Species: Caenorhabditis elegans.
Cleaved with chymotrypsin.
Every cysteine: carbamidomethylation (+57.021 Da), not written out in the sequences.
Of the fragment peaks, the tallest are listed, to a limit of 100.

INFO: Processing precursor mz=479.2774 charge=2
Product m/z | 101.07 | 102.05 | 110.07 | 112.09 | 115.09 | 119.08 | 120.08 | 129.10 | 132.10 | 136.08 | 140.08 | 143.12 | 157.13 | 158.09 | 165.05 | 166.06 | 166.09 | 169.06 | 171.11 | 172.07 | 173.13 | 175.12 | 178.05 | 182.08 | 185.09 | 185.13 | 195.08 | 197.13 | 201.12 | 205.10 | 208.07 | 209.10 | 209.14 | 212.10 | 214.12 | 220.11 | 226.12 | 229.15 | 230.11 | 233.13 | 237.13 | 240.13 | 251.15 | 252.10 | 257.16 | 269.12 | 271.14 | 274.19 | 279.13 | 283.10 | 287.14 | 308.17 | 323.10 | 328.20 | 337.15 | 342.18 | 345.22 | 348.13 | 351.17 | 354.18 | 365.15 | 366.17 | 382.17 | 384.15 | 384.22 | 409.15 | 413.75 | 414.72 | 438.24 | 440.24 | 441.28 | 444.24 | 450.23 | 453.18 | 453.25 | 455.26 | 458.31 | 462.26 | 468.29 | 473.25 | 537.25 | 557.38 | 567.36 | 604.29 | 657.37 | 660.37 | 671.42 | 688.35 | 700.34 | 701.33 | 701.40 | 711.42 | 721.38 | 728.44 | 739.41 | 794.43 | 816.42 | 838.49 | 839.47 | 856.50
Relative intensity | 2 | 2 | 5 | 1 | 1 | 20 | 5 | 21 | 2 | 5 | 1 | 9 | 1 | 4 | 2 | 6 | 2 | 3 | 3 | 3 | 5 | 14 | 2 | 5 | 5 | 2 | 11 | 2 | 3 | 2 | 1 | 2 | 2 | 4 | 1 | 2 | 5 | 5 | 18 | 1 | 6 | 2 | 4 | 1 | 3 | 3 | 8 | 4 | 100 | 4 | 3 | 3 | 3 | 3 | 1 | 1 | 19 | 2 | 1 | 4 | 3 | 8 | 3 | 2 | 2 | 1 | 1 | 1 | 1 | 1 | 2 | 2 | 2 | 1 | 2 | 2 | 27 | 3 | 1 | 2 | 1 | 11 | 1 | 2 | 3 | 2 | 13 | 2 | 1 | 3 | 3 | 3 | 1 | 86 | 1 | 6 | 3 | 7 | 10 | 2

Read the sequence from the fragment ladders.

The precursor at m/z 479.2774 with charge 2+ has a neutral mass of 956.540 Da.

Here is the y series, read from the C-terminus and starting from water plus a proton (19.018):
y1 175.12: +156.10 = R
y2 274.19: +99.07 = V
y3 345.22: +71.03 = A
y4 458.31: +113.09 = L/I
y5 557.38: +99.07 = V
y6 671.42: +114.04 = N
y7 728.44: +57.02 = G
y8 856.50: +128.06 = Q
Subtract the last y ion from the whole peptide (MH+): 101.05 = T

b series | from N-terminus | start H+ (1.007):
b2 230.11: +229.10 = a gap that fits Q + T (order open)
b3 287.14: +57.03 = G

The peptide matched here is TQGNVIAVR; its mass is calculated as 956.540 Da. Caveat: nothing in these steps tells L from I.

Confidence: firm, 99%
Labelled peaks:
y_1: 175.12
y_2: 274.19
y_3: 345.22
y_4: 458.31
y_5: 557.38
y_6: 671.42
y_7: 728.44
y_8: 856.50
b_2: 230.11
b_3: 287.14
y_1-NH3: 158.09
y_2-NH3: 257.16
y_3-NH3: 328.20
y_4-NH3: 441.28
y_7-NH3: 711.42
y_8-NH3: 839.47
b_2-H2O: 212.10
b_3-H2O: 269.12
b_4-NH3: 384.15
internal GNV: 271.14
internal GNVI: 384.22
imm Q: 101.07
imm R-NH3: 112.09